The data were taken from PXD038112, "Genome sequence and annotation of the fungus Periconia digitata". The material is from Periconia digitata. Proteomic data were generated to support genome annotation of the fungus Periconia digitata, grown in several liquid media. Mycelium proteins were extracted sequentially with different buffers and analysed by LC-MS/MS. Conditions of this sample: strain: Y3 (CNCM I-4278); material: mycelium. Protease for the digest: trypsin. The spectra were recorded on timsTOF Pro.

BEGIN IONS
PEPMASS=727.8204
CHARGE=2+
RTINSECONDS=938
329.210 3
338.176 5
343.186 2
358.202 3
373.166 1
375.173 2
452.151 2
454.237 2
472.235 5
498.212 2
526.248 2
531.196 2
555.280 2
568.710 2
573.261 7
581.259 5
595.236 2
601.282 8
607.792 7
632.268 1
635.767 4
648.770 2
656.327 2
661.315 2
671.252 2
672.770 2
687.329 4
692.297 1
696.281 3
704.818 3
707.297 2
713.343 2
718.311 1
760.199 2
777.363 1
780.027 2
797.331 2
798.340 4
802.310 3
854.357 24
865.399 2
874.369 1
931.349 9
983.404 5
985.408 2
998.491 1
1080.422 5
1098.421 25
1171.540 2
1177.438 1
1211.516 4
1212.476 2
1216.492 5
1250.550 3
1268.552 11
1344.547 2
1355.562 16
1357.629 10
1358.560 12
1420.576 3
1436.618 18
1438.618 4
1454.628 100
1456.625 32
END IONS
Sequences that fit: {"VSGLDEGTDQDYR": "99%"}
Molecular formula: C59H91N17O26; Bonds covered: 10 of 12; Source protein: Transcription elongation factor Spt6 (PDIGIT_LOCUS15672, A0A9W4UUK2); Observed mass: 1453.626 Da; Residues the ladder does not order: Q10-D11, Y12-R13
Peak labels:
ion	m/z
y2	338.176
internal SGLD	373.166
b5-H2O	454.237
b5	472.235
y4	581.259
b6	601.282
y5	696.281
y6	797.331
y7	854.357
b9	874.369
y8	983.404
b10-NH3	985.408
y9-H2O	1080.422
y9	1098.421
y10	1211.516
y11	1268.552
y12	1355.562
parent	1454.628